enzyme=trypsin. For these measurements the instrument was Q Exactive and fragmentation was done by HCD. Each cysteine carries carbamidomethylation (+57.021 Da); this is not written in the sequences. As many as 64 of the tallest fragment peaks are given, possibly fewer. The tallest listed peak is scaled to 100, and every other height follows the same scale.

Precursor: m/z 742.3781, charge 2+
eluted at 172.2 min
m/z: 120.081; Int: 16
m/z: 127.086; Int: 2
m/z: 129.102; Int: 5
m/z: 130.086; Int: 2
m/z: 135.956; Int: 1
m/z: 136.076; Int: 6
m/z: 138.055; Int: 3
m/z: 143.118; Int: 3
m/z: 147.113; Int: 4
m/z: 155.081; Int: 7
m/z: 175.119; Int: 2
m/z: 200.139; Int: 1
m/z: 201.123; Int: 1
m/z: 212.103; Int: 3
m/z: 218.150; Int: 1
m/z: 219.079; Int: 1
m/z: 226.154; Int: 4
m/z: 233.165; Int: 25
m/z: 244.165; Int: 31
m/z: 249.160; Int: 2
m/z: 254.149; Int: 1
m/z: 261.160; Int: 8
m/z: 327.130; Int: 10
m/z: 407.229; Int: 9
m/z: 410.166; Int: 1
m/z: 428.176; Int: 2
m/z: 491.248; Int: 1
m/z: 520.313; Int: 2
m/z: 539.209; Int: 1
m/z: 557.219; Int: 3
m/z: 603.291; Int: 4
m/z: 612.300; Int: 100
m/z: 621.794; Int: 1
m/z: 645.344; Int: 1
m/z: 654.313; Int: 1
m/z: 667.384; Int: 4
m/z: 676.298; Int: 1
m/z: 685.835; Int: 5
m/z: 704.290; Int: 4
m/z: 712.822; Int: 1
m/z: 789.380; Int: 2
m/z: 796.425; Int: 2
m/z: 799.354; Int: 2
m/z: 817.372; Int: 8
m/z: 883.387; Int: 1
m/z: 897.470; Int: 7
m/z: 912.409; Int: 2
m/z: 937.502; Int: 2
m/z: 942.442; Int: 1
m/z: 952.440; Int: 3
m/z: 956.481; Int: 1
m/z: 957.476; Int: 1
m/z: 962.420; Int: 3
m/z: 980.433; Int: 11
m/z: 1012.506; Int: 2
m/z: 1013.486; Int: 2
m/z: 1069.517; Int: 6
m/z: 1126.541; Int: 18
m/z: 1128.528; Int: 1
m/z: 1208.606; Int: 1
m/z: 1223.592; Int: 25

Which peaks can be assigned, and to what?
{"imm. F": 120.081, "PG-CO internal": 127.086, "y1-H2O": 129.102, "y1-NH3": 130.086, "imm. Y": 136.076, "y1": 147.113, "PG internal": 155.081, "PGG internal": 212.103, "y2-H2O": 226.154, "a2": 233.165, "y2": 244.165, "b2": 261.160, "PGGD internal": 327.130, "y3": 407.229, "PGGDT internal": 428.176, "TEFL internal": 491.248, "y4": 520.313, "PGGDTE internal": 557.219, "y11-H2O++": 603.291, "y11++": 612.300, "y5": 667.384, "y12++": 685.835, "a8": 789.380, "y6": 796.425, "b8-H2O": 799.354, "b8": 817.372, "y7": 897.470, "y8": 1012.506, "y9": 1069.517, "y10": 1126.541, "y11": 1223.592}

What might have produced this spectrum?
* IFPGGDTEFLYPK (secure, 99%)

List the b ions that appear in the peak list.
b2 and b8.